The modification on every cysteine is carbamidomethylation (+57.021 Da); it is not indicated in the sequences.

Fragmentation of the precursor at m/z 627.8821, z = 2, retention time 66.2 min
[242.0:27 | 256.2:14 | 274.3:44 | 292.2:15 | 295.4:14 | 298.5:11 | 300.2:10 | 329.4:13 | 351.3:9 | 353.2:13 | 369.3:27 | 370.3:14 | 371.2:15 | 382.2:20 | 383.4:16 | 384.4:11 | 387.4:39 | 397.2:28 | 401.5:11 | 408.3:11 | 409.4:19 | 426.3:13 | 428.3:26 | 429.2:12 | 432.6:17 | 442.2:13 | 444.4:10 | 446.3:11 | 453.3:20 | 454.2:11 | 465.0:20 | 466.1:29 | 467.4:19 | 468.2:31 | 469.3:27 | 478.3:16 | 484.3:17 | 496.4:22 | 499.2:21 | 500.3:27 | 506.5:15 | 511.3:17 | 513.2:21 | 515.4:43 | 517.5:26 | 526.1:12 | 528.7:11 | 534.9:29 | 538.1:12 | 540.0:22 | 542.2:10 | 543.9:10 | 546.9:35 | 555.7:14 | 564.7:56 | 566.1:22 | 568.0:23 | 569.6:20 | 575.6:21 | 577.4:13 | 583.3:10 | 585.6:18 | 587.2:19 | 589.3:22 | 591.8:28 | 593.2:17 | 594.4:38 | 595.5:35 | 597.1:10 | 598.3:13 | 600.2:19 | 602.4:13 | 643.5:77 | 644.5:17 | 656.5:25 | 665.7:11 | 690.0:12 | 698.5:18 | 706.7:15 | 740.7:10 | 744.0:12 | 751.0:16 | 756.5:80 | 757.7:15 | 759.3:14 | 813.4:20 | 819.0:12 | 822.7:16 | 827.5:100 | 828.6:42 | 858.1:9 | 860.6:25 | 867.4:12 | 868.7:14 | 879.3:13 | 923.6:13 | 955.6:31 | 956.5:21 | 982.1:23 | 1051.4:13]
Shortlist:
- VSLQAIQQLVR (99%)
Elemental formula: C55H99N17O16 | Matched intensity: 30% | Bond coverage: 7 of 10 | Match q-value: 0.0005
Fragment matches:
256.2: y2-H2O+
274.3: y2+
300.2: b3+
369.3: y3-H2O+
387.4: y3+
428.3: b4+
515.4: y4+
594.4: b6-H2O+
643.5: y5+
644.5: y5+ iso1
756.5: y6+
757.7: y6+ iso1
827.5: y7+
828.6: y7+ iso1
955.6: y8+
956.5: y8+ iso1

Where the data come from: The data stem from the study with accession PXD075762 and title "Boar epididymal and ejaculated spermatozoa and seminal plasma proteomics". Sample from Sus scrofa domesticus. Experimental condition: strain: Pietrain; material: ejaculated spermatozoa; health: mature fertile; fraction: gel band 3; extract: SDS extraction, SDS-PAGE in-gel tryptic digest. For digestion, trypsin was used. Acquisition: CID on LTQ Orbitrap Velos. Low-resolution MS/MS; allow 0.5 m/z on fragment masses.